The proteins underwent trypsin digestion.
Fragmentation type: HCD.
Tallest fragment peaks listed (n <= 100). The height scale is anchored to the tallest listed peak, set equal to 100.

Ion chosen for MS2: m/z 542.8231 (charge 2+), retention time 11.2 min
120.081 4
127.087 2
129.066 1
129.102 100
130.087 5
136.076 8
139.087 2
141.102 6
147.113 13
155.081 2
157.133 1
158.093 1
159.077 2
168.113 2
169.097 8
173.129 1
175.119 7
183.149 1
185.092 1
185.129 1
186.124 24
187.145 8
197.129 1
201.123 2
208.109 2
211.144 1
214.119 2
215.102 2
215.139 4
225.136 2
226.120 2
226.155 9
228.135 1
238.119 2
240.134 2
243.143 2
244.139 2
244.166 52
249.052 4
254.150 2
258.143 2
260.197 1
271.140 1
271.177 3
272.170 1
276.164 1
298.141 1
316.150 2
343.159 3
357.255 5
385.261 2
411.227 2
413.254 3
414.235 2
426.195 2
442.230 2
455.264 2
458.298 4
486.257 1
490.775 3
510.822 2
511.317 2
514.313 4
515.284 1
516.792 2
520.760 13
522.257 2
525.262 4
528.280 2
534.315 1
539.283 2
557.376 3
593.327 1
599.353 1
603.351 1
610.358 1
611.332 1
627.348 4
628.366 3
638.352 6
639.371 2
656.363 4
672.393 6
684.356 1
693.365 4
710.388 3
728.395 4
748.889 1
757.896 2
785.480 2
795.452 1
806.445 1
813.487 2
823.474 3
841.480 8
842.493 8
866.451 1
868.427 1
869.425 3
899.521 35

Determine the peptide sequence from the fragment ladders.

Neutral mass 1083.632 Da (precursor m/z 542.8231, 2+).

y-ion series, C-terminus onward, starting at 19.018 (water plus a proton):
y1 147.113: +128.095 = K
y2 244.166: +97.053 = P
y4 458.298: +214.132 = maybe L/I + T; order not shown
y6 672.393: +214.095 = maybe D + V; order not shown
y7 785.480: +113.087 = L/I
y8 842.493: +57.013 = G
y9 899.521: +57.028 = G
MH+ - last y ion: 185.12 = maybe G + K; order not shown

b series, read from the N-terminus, starting from a proton (1.007):
b2 186.124: +185.117 = maybe G + K; order not shown
b3 243.143: +57.019 = G
b5 413.254: +170.111 = maybe A + V, or G + L/I; order not shown
b6 528.280: +115.026 = D
b7 627.348: +99.068 = V
b8 728.395: +101.047 = T
b9 841.480: +113.085 = L/I
From the final b ion to the whole peptide (MH+ minus water): 225.15 = maybe K + P; order not shown

These singly charged ions give only part of the sequence: (185.117 Da)GGLDVTLPK. I and L are not distinguished.

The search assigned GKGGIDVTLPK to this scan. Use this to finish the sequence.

- GK: calculated 185.116, observed 185.117
The peptide's calculated mass is 1083.629 Da.

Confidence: 99%
Identified fragments: y1-H2O at 129.102 | y1-NH3 at 130.087 | y1 at 147.113 | b2-H2O at 168.113 | b2-NH3 at 169.097 | internal VT-CO at 173.129 | internal LP-CO at 183.149 | b2 at 186.124 | internal TL-CO at 187.145 | internal TL-H2O at 197.129 | internal VT at 201.123 | internal LP at 211.144 | internal DV at 215.102 | internal TL at 215.139 | b3-H2O at 225.136 | b3-NH3 at 226.120 | y2-H2O at 226.155 | internal GGI at 228.135 | b3 at 243.143 | y2 at 244.166 | internal DVT-H2O at 298.141 | internal DVT at 316.150 | internal GGID at 343.159 | b5 at 413.254 | y4 at 458.298 | y10^2 at 514.313 | b6 at 528.280 | precursor-NH3^2 at 534.315 | a7 at 599.353 | b7 at 627.348 | y6 at 672.393 | b8-H2O at 710.388 | b8 at 728.395 | y7 at 785.480 | a9 at 813.487 | b9-H2O at 823.474 | b9 at 841.480 | y8 at 842.493 | y9 at 899.521